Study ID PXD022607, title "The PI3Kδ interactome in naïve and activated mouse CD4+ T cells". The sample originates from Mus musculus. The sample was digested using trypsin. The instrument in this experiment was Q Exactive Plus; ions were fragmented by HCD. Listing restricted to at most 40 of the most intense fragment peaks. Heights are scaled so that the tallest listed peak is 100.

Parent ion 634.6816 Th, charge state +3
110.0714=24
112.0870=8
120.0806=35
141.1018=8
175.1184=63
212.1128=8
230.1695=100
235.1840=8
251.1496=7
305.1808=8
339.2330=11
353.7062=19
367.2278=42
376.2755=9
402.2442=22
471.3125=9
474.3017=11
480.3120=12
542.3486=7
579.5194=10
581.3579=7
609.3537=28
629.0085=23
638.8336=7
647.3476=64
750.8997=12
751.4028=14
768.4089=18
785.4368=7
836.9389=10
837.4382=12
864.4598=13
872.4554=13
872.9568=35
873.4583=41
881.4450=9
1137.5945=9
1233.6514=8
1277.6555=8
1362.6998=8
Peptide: (tmt)-HLEPALAFQLELNR plus a sodium ion in place of a proton (+21.982 Da), site not determined
Probability: 40%
Alternative assignments: other, 60%
Fragment annotation: 110.0714 H immonium, 112.0870 R-NH3 immonium, 120.0806 F immonium, 175.1184 y1, 230.1695 tag ion, 305.1808 b3++, 339.2330 a1, 353.7062 b4++, 367.2278 b1, 402.2442 y3, 480.3120 b2, 581.3579 a3, 609.3537 b3, 629.0085 precursor-NH3+++, 638.8336 y11-NH3++, 647.3476 y11++, 750.8997 b11++, 751.4028 b11++ 13C, 768.4089 y13++, 864.4598 b13++